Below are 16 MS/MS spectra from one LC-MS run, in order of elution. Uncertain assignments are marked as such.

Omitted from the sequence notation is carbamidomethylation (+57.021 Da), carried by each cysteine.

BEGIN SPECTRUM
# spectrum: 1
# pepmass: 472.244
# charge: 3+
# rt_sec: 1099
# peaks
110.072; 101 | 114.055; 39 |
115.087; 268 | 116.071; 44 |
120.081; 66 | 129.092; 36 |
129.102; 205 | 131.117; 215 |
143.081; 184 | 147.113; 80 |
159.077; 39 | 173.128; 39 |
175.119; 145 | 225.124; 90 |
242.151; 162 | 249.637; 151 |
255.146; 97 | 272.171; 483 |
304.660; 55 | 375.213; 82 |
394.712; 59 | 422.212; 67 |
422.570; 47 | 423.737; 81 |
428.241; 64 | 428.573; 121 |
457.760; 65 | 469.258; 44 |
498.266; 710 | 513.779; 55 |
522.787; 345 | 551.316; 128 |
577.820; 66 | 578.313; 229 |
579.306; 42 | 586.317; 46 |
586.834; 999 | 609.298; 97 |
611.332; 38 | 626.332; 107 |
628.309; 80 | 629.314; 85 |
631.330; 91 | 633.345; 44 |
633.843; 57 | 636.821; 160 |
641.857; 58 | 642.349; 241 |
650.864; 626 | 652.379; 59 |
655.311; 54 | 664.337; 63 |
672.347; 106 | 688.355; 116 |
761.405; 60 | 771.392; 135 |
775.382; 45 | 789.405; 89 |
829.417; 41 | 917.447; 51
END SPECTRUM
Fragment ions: 175.119 y1; 272.171 y2; 498.266 y4; 249.637 y4(2+); 626.332 y5; 636.821 y11(2+); 672.347 y12(2+); 143.081 b2; 631.330 b6; 688.355 b7; 789.405 b8; 917.447 b9; 255.146 y2-17; 609.298 y5-17; 304.660 y5-18(2+); 628.309 y11-17(2+); 771.392 b8-18; 115.087 a2; 761.405 a8; 120.081 imm(F)
ID: AAGRFQGTQPEPR
Assignment confidence: secure, 99%

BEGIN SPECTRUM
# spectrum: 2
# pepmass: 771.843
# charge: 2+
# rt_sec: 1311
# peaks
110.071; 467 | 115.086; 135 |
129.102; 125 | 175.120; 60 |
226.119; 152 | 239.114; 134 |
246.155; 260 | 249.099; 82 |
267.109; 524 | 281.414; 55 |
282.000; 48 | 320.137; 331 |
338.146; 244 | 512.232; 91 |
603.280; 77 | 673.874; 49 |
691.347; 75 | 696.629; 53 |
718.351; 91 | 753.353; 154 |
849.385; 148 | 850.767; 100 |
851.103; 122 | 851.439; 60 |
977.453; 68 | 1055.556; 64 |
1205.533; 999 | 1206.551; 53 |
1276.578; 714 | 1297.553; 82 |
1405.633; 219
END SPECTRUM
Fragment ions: 175.120 y1; 246.155 y2; 718.351 y7; 849.385 y8; 977.453 y9; 1205.533 y11; 603.280 y11(2+); 1276.578 y12; 1405.633 y13; 267.109 b2; 338.146 b3; 1297.553 b12; 249.099 b2-18; 320.137 b3-18; 239.114 a2; 110.071 imm(H)
ID: HEAPMQMASAQDAR
Assignment confidence: secure, 99%

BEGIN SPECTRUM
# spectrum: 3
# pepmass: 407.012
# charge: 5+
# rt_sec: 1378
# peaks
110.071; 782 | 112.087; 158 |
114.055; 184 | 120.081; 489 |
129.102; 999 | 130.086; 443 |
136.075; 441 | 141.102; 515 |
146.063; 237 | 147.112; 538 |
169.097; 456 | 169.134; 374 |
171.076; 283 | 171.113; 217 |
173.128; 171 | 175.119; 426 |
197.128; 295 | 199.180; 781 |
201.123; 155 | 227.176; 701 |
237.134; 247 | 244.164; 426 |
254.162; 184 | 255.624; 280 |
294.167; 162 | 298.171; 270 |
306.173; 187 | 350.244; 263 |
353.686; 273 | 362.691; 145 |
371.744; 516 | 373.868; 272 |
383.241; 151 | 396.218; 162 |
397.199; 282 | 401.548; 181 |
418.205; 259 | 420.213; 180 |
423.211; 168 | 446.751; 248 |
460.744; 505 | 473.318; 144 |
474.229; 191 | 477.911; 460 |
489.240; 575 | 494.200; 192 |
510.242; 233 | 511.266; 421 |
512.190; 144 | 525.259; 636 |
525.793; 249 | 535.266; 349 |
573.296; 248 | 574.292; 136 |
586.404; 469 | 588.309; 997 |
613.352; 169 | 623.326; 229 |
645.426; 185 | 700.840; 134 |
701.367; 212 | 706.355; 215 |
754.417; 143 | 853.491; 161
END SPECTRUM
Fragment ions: 147.112 y1; 383.241 y3; 613.352 y5; 254.162 b2; 396.218 b6(2+); 460.744 b7(2+); 525.259 b8(2+); 129.102 y1-18; 130.086 y1-17; 237.134 b2-17; 700.840 b12-18(2+); 110.071 imm(H); 112.087 imm(R-17); 120.081 imm(F)
ID: RPHRPFEEPTGNMVHVK
Assignment confidence: probable, 90%

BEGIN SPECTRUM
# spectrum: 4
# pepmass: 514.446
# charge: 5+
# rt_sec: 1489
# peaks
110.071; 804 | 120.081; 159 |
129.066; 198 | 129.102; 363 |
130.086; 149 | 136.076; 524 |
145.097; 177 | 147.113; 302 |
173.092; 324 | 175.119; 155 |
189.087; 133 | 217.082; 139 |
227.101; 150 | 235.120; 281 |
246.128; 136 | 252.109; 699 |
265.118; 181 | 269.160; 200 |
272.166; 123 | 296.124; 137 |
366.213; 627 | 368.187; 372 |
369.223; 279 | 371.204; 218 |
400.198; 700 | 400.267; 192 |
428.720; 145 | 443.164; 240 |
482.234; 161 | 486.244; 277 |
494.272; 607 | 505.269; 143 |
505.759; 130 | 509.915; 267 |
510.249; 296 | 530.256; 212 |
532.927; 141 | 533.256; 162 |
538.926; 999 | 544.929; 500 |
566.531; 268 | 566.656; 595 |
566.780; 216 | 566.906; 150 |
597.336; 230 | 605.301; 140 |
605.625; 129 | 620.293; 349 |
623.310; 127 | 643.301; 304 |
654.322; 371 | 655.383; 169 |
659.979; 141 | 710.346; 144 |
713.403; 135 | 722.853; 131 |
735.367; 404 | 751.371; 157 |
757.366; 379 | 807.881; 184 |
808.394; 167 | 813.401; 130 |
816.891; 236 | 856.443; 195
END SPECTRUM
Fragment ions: 269.160 y2; 366.213 y3; 494.272 y5; 623.310 y6; 710.346 y7; 371.204 b6(2+); 654.322 b11(2+); 722.853 b12(2+); 482.234 b12(3+); 816.891 b14(2+); 544.929 b14(3+); 620.293 b16(3+); 605.301 y6-18; 807.881 b14-18(2+); 110.071 imm(H); 136.076 imm(Y)
ID: IRRAEDSYTSQHTSPESEGAPHL
Assignment confidence: probable, 90%

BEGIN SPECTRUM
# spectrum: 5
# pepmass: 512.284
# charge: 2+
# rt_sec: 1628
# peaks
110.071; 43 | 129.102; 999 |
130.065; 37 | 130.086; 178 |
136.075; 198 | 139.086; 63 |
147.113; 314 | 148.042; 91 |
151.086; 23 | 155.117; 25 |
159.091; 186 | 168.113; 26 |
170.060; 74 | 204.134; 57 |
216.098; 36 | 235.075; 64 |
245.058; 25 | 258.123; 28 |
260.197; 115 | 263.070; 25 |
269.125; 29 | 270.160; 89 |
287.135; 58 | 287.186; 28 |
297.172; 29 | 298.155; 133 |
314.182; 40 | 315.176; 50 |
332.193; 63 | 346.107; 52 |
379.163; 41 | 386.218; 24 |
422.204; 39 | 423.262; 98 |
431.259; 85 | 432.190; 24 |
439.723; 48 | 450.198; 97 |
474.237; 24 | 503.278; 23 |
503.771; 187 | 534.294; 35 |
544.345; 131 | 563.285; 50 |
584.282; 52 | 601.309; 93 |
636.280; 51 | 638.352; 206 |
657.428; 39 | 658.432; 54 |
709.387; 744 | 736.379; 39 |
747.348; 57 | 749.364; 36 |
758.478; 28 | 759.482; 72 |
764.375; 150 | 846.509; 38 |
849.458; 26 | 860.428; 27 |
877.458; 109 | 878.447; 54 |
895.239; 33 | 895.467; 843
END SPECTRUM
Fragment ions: 147.113 y1; 260.197 y2; 423.262 y3; 638.352 y5; 709.387 y6; 895.467 y7; 386.218 b3; 601.309 b5; 764.375 b6; 877.458 b7; 129.102 y1-18; 130.086 y1-17; 534.294 y4-17; 878.447 y7-17; 439.723 y7-17(2+); 297.172 b2-18; 298.155 b2-17; 584.282 b5-17; 747.348 b6-17; 860.428 b7-17; 287.186 a2; 736.379 a6; 849.458 a7; 503.278 parent-18(2+); 503.771 parent-17(2+); 216.098 SQ internal; 258.123 WA internal; 269.125 ASQ-18 internal; 287.135 ASQ internal; 379.163 SQY internal; 450.198 ASQY internal; 136.075 imm(Y); 159.091 imm(W)
ID: KWASQYLK
Assignment confidence: secure, 99%

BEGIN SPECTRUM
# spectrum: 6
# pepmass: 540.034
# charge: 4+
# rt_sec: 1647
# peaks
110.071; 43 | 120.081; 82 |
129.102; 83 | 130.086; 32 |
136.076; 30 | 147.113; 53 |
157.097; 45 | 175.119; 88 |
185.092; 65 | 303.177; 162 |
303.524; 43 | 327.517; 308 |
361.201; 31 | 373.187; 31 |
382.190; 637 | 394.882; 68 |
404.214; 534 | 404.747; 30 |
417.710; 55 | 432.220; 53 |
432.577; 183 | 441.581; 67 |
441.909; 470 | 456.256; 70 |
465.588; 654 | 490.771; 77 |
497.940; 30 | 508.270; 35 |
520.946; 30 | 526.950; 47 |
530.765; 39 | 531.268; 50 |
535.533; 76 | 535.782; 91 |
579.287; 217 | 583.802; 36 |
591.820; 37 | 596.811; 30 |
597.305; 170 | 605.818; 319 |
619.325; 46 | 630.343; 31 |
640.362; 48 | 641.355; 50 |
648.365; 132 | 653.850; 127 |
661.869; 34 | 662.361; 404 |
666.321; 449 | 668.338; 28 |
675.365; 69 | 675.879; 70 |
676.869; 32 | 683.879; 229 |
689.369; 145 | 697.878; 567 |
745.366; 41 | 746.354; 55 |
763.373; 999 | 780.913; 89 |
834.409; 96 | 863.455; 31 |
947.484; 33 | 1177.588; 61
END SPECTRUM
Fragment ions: 175.119 y1; 303.177 y2; 432.220 y3; 579.287 y4; 666.321 y5; 763.373 y6; 382.190 y6(2+); 834.409 y7; 417.710 y7(2+); 1177.588 y10; 404.747 b6(2+); 490.771 b8(2+); 327.517 b8(3+); 361.201 b9(3+); 605.818 b10(2+); 404.214 b10(3+); 662.361 b11(2+); 441.909 b11(3+); 697.878 b12(2+); 465.588 b12(3+); 497.940 b13(3+); 526.950 b14(3+); 863.455 b15(2+); 745.366 y6-18; 373.187 y6-18(2+); 596.811 b10-18(2+); 597.305 b10-17(2+); 653.850 b11-17(2+); 689.369 b12-17(2+); 780.913 b14-18(2+); 535.533 parent-18(4+); 535.782 parent-17(4+); 157.097 PS-28 internal; 185.092 PS internal; 456.256 LERG internal; 668.338 PLERGD internal; 120.081 imm(F)
ID: RRPLERGDTELAPSFEQR
Assignment confidence: secure, 99%

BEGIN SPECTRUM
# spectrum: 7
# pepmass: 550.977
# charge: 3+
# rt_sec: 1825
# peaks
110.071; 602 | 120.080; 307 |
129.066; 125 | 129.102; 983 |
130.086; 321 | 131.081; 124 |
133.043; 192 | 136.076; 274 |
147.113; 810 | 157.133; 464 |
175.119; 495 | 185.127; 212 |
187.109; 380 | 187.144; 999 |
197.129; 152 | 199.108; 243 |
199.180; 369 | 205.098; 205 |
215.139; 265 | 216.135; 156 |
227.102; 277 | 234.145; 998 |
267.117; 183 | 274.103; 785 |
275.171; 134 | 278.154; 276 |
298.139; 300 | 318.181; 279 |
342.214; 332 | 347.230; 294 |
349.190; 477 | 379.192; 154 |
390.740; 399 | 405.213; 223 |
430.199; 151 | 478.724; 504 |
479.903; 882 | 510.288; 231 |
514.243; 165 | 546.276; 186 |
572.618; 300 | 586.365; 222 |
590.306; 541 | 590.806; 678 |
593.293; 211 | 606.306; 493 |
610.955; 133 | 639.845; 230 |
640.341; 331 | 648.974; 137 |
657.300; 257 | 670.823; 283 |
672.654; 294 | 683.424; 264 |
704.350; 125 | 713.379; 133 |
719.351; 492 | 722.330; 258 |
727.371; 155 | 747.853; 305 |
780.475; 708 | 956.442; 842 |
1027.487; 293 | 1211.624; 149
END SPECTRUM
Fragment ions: 147.113 y1; 586.365 y5; 683.424 y6; 342.214 y6(2+); 780.475 y7; 390.740 y7(2+); 1211.624 y11; 129.102 y1-18; 130.086 y1-17; 199.180 a2
ID: LLNVNTSEPPPVSRK
Assignment confidence: probable, 90%
Probable second peptide in the scan: TLPEALAPHETERTS/3 at m/z 551.28, with 215.139 b2; 593.293 y5; 722.330 y6; 956.442 y8; 1027.487 y9

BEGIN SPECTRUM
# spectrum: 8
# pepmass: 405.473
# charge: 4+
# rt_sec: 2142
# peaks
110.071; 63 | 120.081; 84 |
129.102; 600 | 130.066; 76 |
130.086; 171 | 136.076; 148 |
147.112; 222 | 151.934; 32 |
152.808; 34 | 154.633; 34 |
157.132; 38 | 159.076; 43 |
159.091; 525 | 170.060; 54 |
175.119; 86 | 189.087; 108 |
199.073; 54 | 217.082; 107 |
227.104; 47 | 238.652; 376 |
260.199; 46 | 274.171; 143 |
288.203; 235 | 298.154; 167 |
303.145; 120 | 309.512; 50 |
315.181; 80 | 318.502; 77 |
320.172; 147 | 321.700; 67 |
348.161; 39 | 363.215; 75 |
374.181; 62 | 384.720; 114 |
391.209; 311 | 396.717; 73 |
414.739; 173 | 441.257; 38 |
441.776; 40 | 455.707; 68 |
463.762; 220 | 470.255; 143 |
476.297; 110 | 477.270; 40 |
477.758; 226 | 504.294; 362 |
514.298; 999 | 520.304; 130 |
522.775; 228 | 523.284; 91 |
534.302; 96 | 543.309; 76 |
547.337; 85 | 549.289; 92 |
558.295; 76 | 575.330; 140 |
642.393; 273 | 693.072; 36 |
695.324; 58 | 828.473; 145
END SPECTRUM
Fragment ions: 175.119 y1; 288.203 y2; 514.298 y4; 642.393 y5; 321.700 y5(2+); 828.473 y6; 414.739 y6(2+); 522.775 y8(2+); 558.295 y9(2+); 320.172 b2; 391.209 b3; 504.294 b4; 575.330 b5; 470.255 y7-18(2+); 549.289 y9-18(2+); 303.145 b2-17; 374.181 b3-17; 363.215 a3; 476.297 a4; 547.337 a5; 159.076 AS internal; 189.087 SE-28 internal; 199.073 SE-18 internal; 217.082 SE internal; 227.104 PE internal; 315.181 WK internal; 136.076 imm(Y); 159.091 imm(W)
ID: YRALASEWKPEIR
Assignment confidence: secure, 99%

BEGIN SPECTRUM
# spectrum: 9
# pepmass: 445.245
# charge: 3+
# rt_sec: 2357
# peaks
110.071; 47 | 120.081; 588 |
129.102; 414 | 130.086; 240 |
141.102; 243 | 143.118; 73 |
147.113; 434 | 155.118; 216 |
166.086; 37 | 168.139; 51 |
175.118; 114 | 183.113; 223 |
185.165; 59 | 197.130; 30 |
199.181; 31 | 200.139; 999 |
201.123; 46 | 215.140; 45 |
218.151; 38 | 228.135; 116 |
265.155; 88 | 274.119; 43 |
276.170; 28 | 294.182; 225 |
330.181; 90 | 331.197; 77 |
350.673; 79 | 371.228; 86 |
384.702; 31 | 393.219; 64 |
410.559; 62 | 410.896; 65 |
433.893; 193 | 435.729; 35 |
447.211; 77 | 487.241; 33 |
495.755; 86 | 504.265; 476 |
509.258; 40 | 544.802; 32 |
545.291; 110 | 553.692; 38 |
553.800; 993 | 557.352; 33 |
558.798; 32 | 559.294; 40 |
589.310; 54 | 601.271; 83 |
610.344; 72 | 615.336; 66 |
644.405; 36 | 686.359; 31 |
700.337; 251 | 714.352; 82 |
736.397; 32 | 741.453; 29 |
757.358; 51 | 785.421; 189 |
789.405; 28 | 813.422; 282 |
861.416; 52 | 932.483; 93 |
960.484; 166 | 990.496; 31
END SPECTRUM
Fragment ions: 147.113 y1; 294.182 y2; 736.397 y6; 504.265 y8(2+); 553.800 y9(2+); 610.344 y10(2+); 228.135 b2; 813.422 b7; 129.102 y1-18; 130.086 y1-17; 276.170 y2-18; 990.496 y8-17; 495.755 y8-17(2+); 544.802 y9-18(2+); 545.291 y9-17(2+); 200.139 a2; 785.421 a7; 120.081 imm(F)
ID: NIVDRTNNLFK
Assignment confidence: secure, 99%

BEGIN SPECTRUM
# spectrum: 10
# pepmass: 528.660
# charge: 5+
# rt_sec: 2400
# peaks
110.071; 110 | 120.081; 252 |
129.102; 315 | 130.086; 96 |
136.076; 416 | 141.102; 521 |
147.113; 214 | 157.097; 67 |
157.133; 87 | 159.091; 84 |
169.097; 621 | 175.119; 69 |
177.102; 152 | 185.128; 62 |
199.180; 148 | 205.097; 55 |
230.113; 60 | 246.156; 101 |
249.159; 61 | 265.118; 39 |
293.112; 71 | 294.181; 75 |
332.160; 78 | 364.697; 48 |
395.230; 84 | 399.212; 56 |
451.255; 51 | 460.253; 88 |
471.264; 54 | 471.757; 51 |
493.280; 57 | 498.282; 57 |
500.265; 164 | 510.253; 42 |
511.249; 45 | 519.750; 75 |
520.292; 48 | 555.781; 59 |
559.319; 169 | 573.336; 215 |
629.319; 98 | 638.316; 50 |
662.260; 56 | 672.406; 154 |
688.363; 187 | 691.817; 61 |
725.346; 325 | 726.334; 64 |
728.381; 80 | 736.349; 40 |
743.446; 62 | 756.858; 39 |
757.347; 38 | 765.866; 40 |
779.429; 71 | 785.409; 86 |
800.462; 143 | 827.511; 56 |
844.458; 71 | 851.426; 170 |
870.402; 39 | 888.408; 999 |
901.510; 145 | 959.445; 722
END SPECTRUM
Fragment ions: 147.113 y1; 471.757 y8(2+); 500.265 y9(2+); 765.866 y15(2+); 756.858 b13(2+); 129.102 y1-18; 130.086 y1-17; 555.781 y10-17(2+); 757.347 y15-17(2+); 199.180 a2; 110.071 imm(H); 120.081 imm(F); 159.091 imm(W)
ID: LIQFHFHWGSSDGQGSEHTVNKK
Assignment confidence: uncertain, 60%
Also possible: anything else [uncertain, 40%]
Probable second peptide in the scan: GVTGAVGEVLR/2 at m/z 529.30, with 157.097 b2; 175.119 y1; 573.336 y5; 672.406 y6; 743.446 y7; 800.462 y8; 901.510 y9

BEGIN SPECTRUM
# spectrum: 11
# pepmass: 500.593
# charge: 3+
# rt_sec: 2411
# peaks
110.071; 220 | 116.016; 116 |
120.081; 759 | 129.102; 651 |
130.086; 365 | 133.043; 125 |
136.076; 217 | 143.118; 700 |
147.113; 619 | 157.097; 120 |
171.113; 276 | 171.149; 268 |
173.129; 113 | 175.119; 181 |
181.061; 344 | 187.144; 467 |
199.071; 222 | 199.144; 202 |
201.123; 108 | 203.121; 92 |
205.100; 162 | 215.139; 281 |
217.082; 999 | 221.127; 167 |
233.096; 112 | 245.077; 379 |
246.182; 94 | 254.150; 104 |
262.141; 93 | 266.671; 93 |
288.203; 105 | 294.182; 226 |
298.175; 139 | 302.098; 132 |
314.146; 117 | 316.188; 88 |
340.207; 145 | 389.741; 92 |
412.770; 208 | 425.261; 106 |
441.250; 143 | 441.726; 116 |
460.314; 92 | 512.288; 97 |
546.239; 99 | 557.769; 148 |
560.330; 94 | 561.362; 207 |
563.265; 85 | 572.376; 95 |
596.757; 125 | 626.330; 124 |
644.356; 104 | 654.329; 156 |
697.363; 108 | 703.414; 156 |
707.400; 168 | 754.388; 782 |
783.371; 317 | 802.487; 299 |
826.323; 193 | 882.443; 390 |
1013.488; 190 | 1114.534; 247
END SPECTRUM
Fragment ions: 147.113 y1; 246.182 y2; 460.314 y4; 561.362 y5; 826.323 b6; 129.102 y1-18; 130.086 y1-17; 133.043 imm(C(cam)); 136.076 imm(Y)
ID: KVYCCDLTTLVK
Assignment confidence: probable, 85%
Also possible: anything else [outside chance, 15%]
Probable second peptide in the scan: DEGANAFFK/2 at m/z 499.73, with 245.077 b2; 294.182 y2; 302.098 b3; 441.250 y3; 512.288 y4; 626.330 y5; 697.363 y6; 754.388 y7

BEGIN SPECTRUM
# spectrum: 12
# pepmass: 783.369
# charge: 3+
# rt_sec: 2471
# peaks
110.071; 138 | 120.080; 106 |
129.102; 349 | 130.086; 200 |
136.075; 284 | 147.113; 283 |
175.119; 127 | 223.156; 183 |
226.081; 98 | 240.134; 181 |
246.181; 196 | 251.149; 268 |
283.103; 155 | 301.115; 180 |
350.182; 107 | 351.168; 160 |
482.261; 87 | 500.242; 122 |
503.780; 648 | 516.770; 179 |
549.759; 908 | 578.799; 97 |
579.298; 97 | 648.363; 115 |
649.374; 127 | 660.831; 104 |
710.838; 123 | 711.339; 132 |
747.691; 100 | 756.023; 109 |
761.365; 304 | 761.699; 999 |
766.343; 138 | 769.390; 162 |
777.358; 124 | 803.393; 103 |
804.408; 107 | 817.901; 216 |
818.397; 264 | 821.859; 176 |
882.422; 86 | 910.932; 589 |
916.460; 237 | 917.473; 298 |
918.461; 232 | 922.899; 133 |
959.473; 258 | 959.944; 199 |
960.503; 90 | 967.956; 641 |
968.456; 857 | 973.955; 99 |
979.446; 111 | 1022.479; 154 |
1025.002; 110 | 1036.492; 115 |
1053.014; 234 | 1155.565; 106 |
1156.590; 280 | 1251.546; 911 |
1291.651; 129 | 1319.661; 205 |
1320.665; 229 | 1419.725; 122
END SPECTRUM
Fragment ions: 175.119 y1; 710.838 y13(2+); 817.901 y15(2+); 882.422 y16(2+); 910.932 y17(2+); 967.956 y18(2+); 1053.014 y20(2+); 301.115 b3; 226.081 b2-18; 283.103 b3-18; 777.358 parent-18(3+); 711.339 y13(2+) M+1; 818.397 y15(2+) M+1; 968.456 y18(2+) M+1
ID: ENGINGELTSADRETAEEVSAR
Assignment confidence: probable, 90%

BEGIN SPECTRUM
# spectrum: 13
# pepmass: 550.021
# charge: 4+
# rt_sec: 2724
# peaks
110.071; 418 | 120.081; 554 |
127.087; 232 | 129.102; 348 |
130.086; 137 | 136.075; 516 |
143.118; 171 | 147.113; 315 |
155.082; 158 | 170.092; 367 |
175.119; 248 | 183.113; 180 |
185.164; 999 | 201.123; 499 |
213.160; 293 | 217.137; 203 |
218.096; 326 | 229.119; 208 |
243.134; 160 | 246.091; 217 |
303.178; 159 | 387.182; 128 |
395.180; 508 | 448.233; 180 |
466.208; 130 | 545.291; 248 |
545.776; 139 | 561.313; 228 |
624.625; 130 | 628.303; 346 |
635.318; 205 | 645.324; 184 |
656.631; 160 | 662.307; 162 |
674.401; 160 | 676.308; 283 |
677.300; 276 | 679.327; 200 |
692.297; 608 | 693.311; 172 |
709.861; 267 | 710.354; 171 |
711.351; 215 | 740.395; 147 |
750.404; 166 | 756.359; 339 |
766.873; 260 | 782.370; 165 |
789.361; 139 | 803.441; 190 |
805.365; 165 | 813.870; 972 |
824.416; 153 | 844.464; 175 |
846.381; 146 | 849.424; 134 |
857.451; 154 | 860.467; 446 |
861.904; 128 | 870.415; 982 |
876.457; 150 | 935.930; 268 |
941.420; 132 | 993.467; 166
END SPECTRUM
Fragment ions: 175.119 y1; 303.178 y2; 677.300 y5; 756.359 y12(2+); 813.870 y13(2+); 870.415 y14(2+); 935.930 y15(2+); 662.307 y16(3+); 213.160 b2; 805.365 y13-17(2+); 861.904 y14-17(2+); 185.164 a2; 110.071 imm(H)
ID: LVNMLDAVRENQHNMEQR
Assignment confidence: probable, 90%

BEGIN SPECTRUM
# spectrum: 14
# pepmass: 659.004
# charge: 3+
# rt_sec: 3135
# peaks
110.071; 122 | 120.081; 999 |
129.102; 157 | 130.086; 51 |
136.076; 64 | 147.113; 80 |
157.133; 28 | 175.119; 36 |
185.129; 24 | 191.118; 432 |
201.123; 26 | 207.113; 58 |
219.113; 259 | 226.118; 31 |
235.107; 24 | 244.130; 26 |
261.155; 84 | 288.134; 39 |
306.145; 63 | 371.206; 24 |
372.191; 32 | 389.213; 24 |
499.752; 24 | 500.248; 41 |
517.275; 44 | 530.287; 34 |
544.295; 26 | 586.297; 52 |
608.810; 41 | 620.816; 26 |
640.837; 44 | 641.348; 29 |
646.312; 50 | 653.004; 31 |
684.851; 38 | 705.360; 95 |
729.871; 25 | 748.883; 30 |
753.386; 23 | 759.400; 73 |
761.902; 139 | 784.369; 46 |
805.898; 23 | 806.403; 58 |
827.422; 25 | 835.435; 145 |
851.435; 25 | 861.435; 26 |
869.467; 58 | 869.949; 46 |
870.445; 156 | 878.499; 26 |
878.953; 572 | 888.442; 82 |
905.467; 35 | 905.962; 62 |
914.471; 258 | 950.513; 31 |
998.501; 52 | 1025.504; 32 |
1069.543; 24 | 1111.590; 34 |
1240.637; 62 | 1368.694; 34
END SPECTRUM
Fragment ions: 147.113 y1; 261.155 y2; 389.213 y3; 517.275 y4; 646.312 y5; 759.400 y6; 888.442 y7; 1025.504 y8; 640.837 y10(2+); 705.360 y11(2+); 761.902 y12(2+); 835.435 y13(2+); 878.953 y14(2+); 914.471 y15(2+); 219.113 b2; 306.145 b3; 851.435 b7; 950.513 b8; 608.810 b10(2+); 729.871 b12(2+); 129.102 y1-18; 130.086 y1-17; 244.130 y2-17; 371.206 y3-18; 372.191 y3-17; 500.248 y4-17; 753.386 y12-17(2+); 869.949 y14-18(2+); 905.467 y15-18(2+); 288.134 b3-18; 191.118 a2; 653.004 parent-18(3+); 207.113 SF-28 internal; 235.107 SF internal; 110.071 imm(H); 120.081 imm(F); 905.962 y15-18(2+) M+1
ID: FASFIERVHELEQQNK
Assignment confidence: secure, 99%

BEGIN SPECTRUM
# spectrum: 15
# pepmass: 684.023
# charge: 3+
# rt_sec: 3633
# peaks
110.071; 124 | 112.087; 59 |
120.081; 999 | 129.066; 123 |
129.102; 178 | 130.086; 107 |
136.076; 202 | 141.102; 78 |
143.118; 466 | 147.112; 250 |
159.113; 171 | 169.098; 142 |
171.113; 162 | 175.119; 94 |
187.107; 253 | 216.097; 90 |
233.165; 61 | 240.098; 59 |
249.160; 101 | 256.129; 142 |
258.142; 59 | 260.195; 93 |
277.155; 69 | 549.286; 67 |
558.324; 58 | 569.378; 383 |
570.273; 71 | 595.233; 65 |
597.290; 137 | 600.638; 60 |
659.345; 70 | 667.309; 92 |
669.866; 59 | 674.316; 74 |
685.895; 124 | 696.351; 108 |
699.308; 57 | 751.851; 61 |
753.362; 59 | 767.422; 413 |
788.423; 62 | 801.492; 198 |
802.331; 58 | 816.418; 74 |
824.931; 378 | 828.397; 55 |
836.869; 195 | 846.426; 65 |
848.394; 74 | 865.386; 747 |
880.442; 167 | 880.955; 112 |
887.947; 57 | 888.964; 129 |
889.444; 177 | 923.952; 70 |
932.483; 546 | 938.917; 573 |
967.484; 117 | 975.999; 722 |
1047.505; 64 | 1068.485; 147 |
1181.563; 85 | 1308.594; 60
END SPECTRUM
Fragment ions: 147.112 y1; 260.195 y2; 801.492 y7; 685.895 y12(2+); 767.422 y13(2+); 824.931 y14(2+); 888.964 y15(2+); 932.483 y16(2+); 975.999 y17(2+); 187.107 b2; 129.102 y1-18; 130.086 y1-17; 816.418 y14-17(2+); 880.442 y15-17(2+); 967.484 y17-17(2+); 169.098 b2-18; 256.129 b3-18; 159.113 a2; 112.087 imm(R-17); 136.076 imm(Y)
ID: VSSQDYGRDLQSVQNLLK
Assignment confidence: secure, 99%

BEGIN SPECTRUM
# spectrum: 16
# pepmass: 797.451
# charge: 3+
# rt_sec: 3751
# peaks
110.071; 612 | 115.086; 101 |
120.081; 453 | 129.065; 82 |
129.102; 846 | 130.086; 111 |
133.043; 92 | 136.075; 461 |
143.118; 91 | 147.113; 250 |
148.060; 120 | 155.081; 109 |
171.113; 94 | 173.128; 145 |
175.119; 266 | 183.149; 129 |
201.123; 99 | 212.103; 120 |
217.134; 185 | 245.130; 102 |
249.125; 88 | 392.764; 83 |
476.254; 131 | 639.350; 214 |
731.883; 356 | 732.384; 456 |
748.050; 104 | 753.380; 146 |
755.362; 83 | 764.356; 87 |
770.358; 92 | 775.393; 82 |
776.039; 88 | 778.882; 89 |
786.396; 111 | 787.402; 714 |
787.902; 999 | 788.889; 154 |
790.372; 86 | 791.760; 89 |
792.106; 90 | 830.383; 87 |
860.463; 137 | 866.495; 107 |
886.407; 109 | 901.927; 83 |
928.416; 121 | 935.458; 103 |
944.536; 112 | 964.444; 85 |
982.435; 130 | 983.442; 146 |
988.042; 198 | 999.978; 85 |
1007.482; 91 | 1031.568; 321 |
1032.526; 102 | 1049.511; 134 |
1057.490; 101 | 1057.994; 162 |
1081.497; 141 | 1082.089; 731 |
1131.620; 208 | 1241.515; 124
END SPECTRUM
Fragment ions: 175.119 y1; 392.764 y6(2+); 639.350 y10(2+); 866.495 y14(2+); 944.536 y16(2+); 988.042 y17(2+); 1031.568 y18(2+); 1082.089 y19(2+); 1131.620 y20(2+); 136.075 imm(Y)
ID: KVTSSGVLLLDNYTDRIQVLR
Assignment confidence: probable, 90%

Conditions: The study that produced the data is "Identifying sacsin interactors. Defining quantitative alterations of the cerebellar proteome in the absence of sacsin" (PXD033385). Organisms in this study: Homo sapiens and Mus musculus. Recorded for this sample: strain: C57BL/6; material: cerebellum; genotype: wild type; extract: whole tissue lysate (8 M urea); method: Orbitrap Exploris 480. Digestion of the proteins employed trypsin. For these spectra the fragmentation method was HCD.